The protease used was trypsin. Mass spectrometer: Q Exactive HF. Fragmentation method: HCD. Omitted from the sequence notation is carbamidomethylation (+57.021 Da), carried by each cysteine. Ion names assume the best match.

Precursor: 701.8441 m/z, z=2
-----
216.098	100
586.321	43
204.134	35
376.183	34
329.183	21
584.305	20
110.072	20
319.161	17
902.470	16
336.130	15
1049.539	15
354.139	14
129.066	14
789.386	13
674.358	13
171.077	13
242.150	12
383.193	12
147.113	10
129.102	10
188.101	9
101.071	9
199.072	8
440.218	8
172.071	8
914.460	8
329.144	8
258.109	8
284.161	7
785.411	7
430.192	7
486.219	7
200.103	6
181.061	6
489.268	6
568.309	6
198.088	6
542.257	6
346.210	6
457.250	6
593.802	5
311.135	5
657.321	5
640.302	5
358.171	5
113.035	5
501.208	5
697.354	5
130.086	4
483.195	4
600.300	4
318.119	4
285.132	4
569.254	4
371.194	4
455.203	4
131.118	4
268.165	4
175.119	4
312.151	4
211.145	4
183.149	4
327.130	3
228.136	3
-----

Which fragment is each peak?
110.072 [imm H]; 175.119 [y1]; 199.072 [b2-H2O]; 336.130 [b3-H2O]; 354.139 [b3]; 483.195 [b4-H2O]; 501.208 [b4]; 593.802 [y10++]; 674.358 [y6]; 789.386 [y7]; 902.470 [y8]; 1049.539 [y9]

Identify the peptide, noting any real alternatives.
ESHFIDAVNNTR [very high, 99%]

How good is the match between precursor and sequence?
The calculated m/z comes out at 701.8391, for an error of +7.1 ppm.

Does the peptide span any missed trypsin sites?
None present.